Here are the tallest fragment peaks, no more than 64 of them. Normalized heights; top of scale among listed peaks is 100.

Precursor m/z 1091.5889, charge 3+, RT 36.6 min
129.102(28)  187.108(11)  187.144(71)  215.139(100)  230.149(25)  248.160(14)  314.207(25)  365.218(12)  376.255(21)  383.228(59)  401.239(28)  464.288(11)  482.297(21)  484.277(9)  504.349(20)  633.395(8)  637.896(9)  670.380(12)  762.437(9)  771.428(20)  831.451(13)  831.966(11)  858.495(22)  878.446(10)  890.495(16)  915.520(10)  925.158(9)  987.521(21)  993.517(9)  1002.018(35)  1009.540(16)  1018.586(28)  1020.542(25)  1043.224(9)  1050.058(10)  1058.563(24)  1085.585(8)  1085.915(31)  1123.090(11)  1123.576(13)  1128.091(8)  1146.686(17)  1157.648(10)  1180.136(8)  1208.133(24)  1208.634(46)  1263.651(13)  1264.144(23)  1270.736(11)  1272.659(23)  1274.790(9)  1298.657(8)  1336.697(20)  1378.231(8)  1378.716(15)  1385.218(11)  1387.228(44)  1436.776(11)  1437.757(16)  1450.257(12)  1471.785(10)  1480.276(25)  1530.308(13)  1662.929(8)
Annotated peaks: 248.160 = y2+, 376.255 = y3+, 504.349 = y4+, 633.395 = y5+, 762.437 = y6+, 890.495 = y7+, 1018.586 = y8+, 1146.686 = y9+, 1274.790 = y10+, 637.896 = y10++, 831.451 = y13++, 1002.018 = y16++, 1058.563 = y17++, 1123.090 = y18++, 1208.133 = y20++, 1272.659 = y21++, 1336.697 = y22++, 1387.228 = y23++, 1436.776 = y24++, 1480.276 = y25++, 215.139 = b2+, 314.207 = b3+, 401.239 = b4+, 858.495 = b8+, 915.520 = b9+, 1157.648 = b11+, 1270.736 = b12+, 1128.091 = b20++, 1385.218 = b24++, 129.102 = y1-H2O+, 230.149 = y2-H2O+, 993.517 = y16-NH3++, 1050.058 = y17-NH3++, 1263.651 = y21-H2O++, 1264.144 = y21-NH3++, 1378.231 = y23-H2O++, 1378.716 = y23-NH3++, 1471.785 = y25-NH3++, 383.228 = b4-H2O+, 482.297 = b5-H2O+, 187.144 = a2+, 1085.585 = precursor-H2O+++, 1085.915 = precursor-NH3+++, 187.108 = internal VS, 1208.634 = y20++ M+1
Top candidate: TLVSVTKEGLELPEDEEEKKKQEEKKTK
Confidence: firm, 99%
Calculated mass: 3271.7399 Da | Cleavages seen: 21 of 27 | Organism: Homo sapiens | Precursor neutral mass: 3271.745 Da

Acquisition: The specimen is from Homo sapiens. The sample: clinical group: histologically normal; time: fetal; material: ovary; extract: basic reversed-phase peptide fractionation; method: basic reversed-phase fractionation, LTQ Orbitrap Elite; fraction: 02. Cleavage enzyme: trypsin. The experiment used HCD for fragmentation.